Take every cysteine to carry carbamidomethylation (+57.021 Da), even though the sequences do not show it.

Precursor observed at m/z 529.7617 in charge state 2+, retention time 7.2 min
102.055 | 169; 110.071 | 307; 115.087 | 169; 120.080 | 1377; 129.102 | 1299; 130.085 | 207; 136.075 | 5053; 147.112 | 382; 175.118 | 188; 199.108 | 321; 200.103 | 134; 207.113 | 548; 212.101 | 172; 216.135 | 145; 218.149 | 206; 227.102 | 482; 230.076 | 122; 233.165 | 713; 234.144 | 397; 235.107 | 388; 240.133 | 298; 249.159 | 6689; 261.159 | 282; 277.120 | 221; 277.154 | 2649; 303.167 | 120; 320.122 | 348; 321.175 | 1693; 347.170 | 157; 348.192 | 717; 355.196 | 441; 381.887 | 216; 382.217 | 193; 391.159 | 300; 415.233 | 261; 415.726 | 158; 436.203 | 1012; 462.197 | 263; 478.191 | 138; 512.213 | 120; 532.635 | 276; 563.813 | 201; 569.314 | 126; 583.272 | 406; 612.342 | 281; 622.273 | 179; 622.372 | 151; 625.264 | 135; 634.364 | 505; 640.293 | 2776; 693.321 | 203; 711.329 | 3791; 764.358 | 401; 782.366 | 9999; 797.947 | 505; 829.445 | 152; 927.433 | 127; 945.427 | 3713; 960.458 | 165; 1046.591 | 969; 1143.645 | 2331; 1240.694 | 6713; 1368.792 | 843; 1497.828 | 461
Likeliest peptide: IYAAGFDSSK
Est. probability: 99%
Alternatives: none in contention
PTMs: none
Theoretical neutral mass: 1057.5080 Da
Error: +0.8 ppm
Bonds covered: 9 of 9
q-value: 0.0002
Order not fixed by the main ion series: none
Explained peaks: 120.080 -> imm. F, 129.102 -> y1-H2O, 130.085 -> y1-NH3, 136.075 -> imm. Y, 147.112 -> y1, 200.103 -> int. AAG, 207.113 -> int. YA-CO, 216.135 -> y2-H2O, 234.144 -> y2, 235.107 -> int. YA, 249.159 -> a2, 277.154 -> b2, 303.167 -> y3-H2O, 320.122 -> int. GFD, 321.175 -> y3, 347.170 -> int. AAGF, 348.192 -> b3, 391.159 -> int. AGFD, 436.203 -> y4, 583.272 -> y5, 622.273 -> y6-H2O, 640.293 -> y6, 693.321 -> y7-H2O, 711.329 -> y7, 764.358 -> y8-H2O, 782.366 -> y8, 945.427 -> y9

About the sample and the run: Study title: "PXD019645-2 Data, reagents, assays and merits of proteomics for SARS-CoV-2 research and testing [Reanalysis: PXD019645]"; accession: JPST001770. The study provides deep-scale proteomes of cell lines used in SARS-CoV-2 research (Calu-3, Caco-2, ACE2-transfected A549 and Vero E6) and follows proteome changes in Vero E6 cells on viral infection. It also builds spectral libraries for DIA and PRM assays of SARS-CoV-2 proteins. Cell line proteomes, deep-scale with peptide fractionation; LC-MS/MS on an Orbitrap Fusion Lumos; reanalysed with MaxQuant. enzyme=trypsin. Instrument used: Orbitrap Fusion Lumos.